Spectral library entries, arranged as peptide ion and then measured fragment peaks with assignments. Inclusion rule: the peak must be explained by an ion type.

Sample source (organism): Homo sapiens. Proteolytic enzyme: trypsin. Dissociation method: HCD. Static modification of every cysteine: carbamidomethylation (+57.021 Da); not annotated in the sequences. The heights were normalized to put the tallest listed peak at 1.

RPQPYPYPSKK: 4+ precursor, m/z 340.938
129.102 0.09 y1-H2O
136.075 0.37 Y immonium
147.112 0.05 y1
183.099 0.10 b3-NH3²⁺
191.613 0.22 b3²⁺
226.118 0.06 PQ internal
233.128 0.79 PY-CO internal
236.149 0.09 b2-H2O
240.139 0.11 b4²⁺
254.160 1.00 b2
261.123 0.33 PY internal
313.187 0.12 PSK internal
327.179 0.12 y8³⁺
351.201 0.07 y6-H2O²⁺
360.207 0.67 y6²⁺
362.239 0.06 y3
364.206 0.08 b3-H2O
365.191 0.15 b3-NH3
382.219 0.58 b3
441.281 0.10 y4-H2O
441.738 0.11 y7²⁺
459.291 0.78 y4
490.263 0.12 y8²⁺
622.355 0.09 y5
719.407 0.40 y6
Confidence: confident, 99%

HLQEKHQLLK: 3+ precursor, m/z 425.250
110.072 1.00 H immonium
129.102 0.89 y1-H2O
130.086 0.52 y1-NH3
147.113 0.49 y1
223.156 0.34 a2
242.149 0.08 LQ internal
251.150 0.41 b2
260.197 0.12 y2
319.702 0.34 y5²⁺
361.198 0.19 b3-H2O
378.201 0.26 b6-H2O²⁺
379.209 0.15 b3
442.722 0.09 b7-NH3²⁺
451.236 0.21 b7²⁺
492.289 0.16 HQLL internal
499.268 0.08 b8-NH3²⁺
501.337 0.11 y4
503.297 0.10 y8-H2O²⁺
507.778 0.49 b8²⁺
564.321 0.33 b9²⁺
568.844 0.22 y9²⁺
636.348 0.10 b5
638.398 0.20 y5
Confidence: confident, 99%

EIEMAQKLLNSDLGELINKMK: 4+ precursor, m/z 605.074
102.055 0.46 a1
104.053 0.19 M immonium
129.102 0.76 y1-H2O
147.113 0.26 y1
215.139 1.00 a2
225.123 0.51 b2-H2O
243.136 0.24 b2
278.153 0.19 y2
354.166 0.61 b3-H2O
466.766 0.31 y8²⁺
485.207 0.20 b4-H2O
520.294 0.32 y4
523.307 0.45 y9²⁺
556.245 0.25 b5-H2O
624.337 0.35 y11²⁺
633.371 0.44 y5
639.029 0.75 y17³⁺
681.359 0.76 y12²⁺
682.706 0.70 y18³⁺
725.722 0.37 y19³⁺
737.902 0.43 y13²⁺
746.461 0.41 y6
794.446 0.48 y14²⁺
858.486 0.26 y15²⁺
875.497 0.19 y7
932.527 0.65 y8
Confidence: confident, 99%

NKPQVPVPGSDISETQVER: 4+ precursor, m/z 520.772
155.082 0.16 PG internal
175.119 0.30 y1
226.119 0.34 b2-NH3
242.114 0.13 PGS internal
304.163 0.24 y2
325.188 0.36 PQV internal
332.693 0.51 b6²⁺
357.141 1.00 PGSD internal
403.231 0.50 y3
468.258 0.32 b4
470.224 0.22 PGSDI internal
514.263 0.13 y4-NH3
531.291 0.41 y4
550.302 0.23 b5-NH3
557.260 0.11 PGSDIS internal
567.328 0.95 b5
632.338 0.73 y5
650.314 0.20 y12-H2O²⁺
650.816 0.21 y12-H2O²⁺+i
659.318 0.89 y12²⁺
761.380 0.32 y6
763.451 0.50 b7
848.413 0.76 y7
961.499 0.20 y8
1163.558 0.13 y10
1220.577 0.26 y11
Confidence: confident, 99%